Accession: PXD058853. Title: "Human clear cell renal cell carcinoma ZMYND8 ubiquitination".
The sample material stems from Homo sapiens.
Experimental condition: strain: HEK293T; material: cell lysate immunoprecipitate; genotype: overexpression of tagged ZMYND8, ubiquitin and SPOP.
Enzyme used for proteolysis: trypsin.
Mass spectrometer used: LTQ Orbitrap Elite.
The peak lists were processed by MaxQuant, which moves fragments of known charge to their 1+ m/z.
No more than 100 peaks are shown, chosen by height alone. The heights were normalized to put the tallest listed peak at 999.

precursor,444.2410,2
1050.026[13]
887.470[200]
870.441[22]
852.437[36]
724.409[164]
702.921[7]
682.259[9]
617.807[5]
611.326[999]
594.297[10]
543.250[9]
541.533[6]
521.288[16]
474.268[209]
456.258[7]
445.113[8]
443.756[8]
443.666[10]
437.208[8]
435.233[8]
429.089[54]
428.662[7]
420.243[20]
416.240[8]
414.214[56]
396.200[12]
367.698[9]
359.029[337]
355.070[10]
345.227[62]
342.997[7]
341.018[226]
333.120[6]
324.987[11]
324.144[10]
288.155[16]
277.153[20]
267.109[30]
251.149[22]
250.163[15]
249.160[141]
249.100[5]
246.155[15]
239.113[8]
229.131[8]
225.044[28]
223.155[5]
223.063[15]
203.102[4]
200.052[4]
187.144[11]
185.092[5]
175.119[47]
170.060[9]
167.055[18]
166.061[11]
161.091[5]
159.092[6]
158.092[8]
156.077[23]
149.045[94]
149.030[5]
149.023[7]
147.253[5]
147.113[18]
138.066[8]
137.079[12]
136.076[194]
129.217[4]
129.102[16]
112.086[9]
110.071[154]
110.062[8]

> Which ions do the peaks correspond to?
{"110.071": "imm(H)", "112.086": "imm(R-NH3)", "136.076": "imm(Y)", "137.079": "imm(Y) iso1", "158.092": "y1-NH3+", "175.119": "y1+", "223.155": "IH-CO internal", "229.131": "y2-NH3+", "239.113": "HE-CO internal", "246.155": "y2+", "249.100": "HE-H2O internal", "249.160": "a2+", "250.163": "a2+ iso1", "251.149": "IH internal", "267.109": "HE internal", "277.153": "b2+", "345.227": "y3+", "396.200": "b3-H2O+", "414.214": "b3+", "435.233": "precursor-H2O++", "456.258": "y4-H2O+", "474.268": "y4+", "543.250": "b4+", "594.297": "y5-NH3+", "611.326": "y5+", "724.409": "y6+", "887.470": "precursor+"}

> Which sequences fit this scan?
YIHEVAR
Posterior probability: 99%

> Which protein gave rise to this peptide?
Unconventional myosin-Id (MYO1D, O94832), residues 739 to 745.

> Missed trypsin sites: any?
Missed sites: 0.